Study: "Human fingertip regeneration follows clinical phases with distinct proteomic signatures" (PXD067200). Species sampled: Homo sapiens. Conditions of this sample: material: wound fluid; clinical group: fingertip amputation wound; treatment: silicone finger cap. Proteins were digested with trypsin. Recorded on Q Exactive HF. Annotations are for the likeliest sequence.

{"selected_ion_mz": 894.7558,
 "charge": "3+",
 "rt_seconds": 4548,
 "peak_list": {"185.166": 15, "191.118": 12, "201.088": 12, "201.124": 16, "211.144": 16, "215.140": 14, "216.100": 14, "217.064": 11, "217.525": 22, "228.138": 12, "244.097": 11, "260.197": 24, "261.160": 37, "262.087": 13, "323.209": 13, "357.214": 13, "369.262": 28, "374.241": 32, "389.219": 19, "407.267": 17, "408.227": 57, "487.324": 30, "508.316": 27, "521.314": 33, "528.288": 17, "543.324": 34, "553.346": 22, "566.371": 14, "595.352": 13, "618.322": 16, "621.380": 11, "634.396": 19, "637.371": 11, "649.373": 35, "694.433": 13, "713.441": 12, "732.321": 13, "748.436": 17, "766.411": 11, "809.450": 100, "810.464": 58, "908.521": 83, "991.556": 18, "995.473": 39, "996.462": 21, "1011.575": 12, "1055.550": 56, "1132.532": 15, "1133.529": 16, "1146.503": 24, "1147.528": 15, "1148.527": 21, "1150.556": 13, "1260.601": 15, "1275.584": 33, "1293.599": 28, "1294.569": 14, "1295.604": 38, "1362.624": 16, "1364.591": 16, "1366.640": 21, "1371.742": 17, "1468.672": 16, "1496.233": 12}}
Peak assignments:
260.197  y2 +LK
407.267  y3 +F
508.316  y4 +T
766.411  y6 +EE
995.473  y8 +DN
1148.527  y9 +H(ox)
1295.604  y10 +F
1366.640  y11 +A
369.262  b3 +LVR
595.352  b5 +PE
694.433  b6 +V
809.450  b7 +D
908.521  b8 +V
1055.550  b9 +M(ox)
528.288  b9^2
991.556  b9-CH4SO
185.166  a2
Sequence: LVRPEVDVM(ox)C(cam)TAFH(ox)DNEETFLK 0.75
Observed mass: 2681.246 Da